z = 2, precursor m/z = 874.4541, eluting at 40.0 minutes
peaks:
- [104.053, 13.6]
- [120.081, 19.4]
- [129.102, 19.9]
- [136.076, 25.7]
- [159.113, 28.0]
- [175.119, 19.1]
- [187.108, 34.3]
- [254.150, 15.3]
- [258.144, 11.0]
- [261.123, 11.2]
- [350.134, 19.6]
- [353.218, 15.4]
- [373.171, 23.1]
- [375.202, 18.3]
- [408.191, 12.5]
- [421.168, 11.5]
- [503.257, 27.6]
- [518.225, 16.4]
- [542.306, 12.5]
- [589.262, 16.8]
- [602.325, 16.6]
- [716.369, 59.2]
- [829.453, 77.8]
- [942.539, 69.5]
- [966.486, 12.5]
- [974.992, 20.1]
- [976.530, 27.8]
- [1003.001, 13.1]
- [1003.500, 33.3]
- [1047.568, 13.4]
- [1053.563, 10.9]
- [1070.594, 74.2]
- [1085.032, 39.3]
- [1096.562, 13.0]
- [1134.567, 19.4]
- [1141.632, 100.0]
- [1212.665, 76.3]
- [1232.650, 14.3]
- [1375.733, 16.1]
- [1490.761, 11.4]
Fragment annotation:
- 136.076: immonium Y
- 159.113: a2
- 175.119: y1
- 187.108: b2
- 258.144: b3
- 350.134: int. ADY
- 373.171: b4
- 375.202: y3
- 421.168: int. ADYA
- 503.257: y4
- 518.225: b5-H2O
- 589.262: b6-H2O
- 602.325: y5
- 716.369: y6
- 829.453: y7
- 942.539: y8
- 1053.563: y9-NH3
- 1070.594: y9
- 1141.632: y10
- 1212.665: y11
- 1375.733: y12
- 1490.761: y13
Candidate: SVADYAAQLLNVQAER
P(correct): 0.99
Chemical formula: C75H122N22O26; Share of listed intensity explained: 70%; Bonds covered: 13 of 15; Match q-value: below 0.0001; Protein: Transcription-repair-coupling factor (mfd, A0A6N2TLU5); Residues: 501-516; Organism: Akkermansia muciniphila; Observed mass: 1746.894 Da
Looks chimeric with: ETVTPYFIEYFGQAPTHVAAAPGR/3 at m/z 874.77, with y6 542.306, y10 976.530, y11 1047.568, y13 1232.650

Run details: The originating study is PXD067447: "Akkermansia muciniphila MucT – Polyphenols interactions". Sample origin: Akkermansia muciniphila ATCC BAA-835. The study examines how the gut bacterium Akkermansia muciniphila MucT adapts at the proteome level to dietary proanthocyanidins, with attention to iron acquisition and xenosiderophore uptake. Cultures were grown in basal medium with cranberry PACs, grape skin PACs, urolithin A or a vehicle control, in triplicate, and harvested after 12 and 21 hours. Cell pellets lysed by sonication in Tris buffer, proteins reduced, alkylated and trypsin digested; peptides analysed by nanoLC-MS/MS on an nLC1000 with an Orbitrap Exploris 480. The sample: strain: MucT (ATCC BAA-835); material: cells; medium: basal medium; treatment: vehicle control; time: 21 h. The protein sample was treated with trypsin for digestion. Acquisition: HCD on Orbitrap Exploris 480.